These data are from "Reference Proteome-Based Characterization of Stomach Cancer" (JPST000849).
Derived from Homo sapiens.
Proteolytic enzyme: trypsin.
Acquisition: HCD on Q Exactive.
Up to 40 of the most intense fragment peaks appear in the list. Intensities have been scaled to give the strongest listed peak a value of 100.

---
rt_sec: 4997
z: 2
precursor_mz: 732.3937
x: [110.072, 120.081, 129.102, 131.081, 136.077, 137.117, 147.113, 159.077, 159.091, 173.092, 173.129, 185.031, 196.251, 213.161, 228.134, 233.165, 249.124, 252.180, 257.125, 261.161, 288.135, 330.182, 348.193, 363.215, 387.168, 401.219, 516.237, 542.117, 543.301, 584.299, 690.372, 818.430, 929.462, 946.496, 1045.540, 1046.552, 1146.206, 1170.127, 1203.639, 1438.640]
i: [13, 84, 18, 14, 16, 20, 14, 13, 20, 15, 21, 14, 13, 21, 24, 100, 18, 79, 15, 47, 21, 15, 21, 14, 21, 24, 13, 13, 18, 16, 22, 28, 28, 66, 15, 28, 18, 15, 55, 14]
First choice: IFSAVQQFYQPK[Label:13C(6)15N(2)] (99%)
PTMs: a heavy SILAC label on K12 | Chemical formula: C64[13C]6H102N14[15N]2O18 | Monoisotopic mass: 1462.7700 Da | Explained intensity: 67% | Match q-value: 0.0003 | Source protein: Fanconi anemia group I protein (FANCI, Q9NVI1) | Residues: 915-926 | Measured neutral mass: 1462.773 Da
Fragment ions: y2 252.180 | y4 543.301 | y5 690.372 | y6 818.430 | y7 946.496 | y10 1203.639 | b2 261.161 | b3 348.193 | y1-H2O 137.117 | y3-NH3 363.215 | y7-NH3 929.462 | b3-H2O 330.182 | b4-H2O 401.219 | a2 233.165 | internal SA-CO 131.081 | internal SA 159.077 | internal VQ 228.134 | internal QQ 257.125 | Imm-F 120.081 | Imm-Y 136.077